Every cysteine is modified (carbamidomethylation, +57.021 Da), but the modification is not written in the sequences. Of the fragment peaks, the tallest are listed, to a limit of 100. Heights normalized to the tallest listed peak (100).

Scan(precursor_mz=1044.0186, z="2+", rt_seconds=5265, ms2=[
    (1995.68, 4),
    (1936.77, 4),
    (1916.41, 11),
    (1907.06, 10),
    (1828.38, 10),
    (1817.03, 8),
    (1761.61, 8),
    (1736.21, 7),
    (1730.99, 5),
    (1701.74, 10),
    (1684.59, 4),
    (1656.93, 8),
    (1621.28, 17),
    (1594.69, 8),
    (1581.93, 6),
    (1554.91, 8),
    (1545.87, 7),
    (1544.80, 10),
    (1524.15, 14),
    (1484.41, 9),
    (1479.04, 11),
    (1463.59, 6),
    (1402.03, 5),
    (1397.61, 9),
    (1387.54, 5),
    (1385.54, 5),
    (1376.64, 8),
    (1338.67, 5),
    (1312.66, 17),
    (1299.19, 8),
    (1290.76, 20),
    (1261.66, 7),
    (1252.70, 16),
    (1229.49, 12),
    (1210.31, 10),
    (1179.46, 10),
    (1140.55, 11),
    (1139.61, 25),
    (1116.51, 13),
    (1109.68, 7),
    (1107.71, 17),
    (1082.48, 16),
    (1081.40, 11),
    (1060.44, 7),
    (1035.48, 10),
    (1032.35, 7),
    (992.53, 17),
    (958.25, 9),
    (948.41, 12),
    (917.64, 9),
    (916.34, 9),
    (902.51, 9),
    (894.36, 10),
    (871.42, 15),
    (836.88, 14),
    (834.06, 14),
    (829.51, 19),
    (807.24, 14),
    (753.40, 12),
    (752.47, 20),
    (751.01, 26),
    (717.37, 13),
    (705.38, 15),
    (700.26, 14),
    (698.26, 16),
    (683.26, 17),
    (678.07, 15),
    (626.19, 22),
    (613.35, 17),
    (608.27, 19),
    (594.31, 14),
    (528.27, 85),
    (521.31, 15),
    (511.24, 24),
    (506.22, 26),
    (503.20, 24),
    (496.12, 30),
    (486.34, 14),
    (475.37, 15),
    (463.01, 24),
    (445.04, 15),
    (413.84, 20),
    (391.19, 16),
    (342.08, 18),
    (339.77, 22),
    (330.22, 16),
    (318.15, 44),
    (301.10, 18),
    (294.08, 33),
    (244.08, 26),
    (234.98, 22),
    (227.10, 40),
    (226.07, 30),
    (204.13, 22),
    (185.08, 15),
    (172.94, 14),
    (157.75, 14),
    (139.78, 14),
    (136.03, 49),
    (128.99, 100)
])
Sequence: DKPSYDEIFYTLSPINGK
Estimated probability: 0.99
Other contenders: none found
Modified residues: none
Formula: C96H143N21O31
Precursor error: -1.6 ppm
Share of listed intensity explained: 35%
Bond coverage: 9 of 17
Protein match: EH domain-containing protein 1a isoform X1 (ehd1a, A0AC58H618)
Location: 442-459
Species: Danio rerio
Neutral mass: 2086.023 Da
Residues whose order the peaks leave open: D1-K2, P3-E7, T11-S13, G17-K18
Annotated peaks:
128.99 → y1-18
528.27 → y5
136.03 → imm Y
318.15 → y3
227.10 → b2-17
226.07 → b2-18
244.08 → b2
1139.61 → y10
511.24 → y5-17
204.13 → y2
829.51 → y8
301.10 → y3-17
992.53 → y9
1252.70 → y11
807.24 → a7
948.41 → b8
1140.55 → y10 isotope
1656.93 → b14

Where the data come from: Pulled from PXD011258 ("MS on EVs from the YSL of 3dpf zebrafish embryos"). The biological source of the sample is Danio rerio. The digest was prepared with trypsin. Peptides were fragmented with HCD and the spectra were recorded on LTQ Orbitrap. Fragment masses are of low resolution, good to about 0.5 m/z.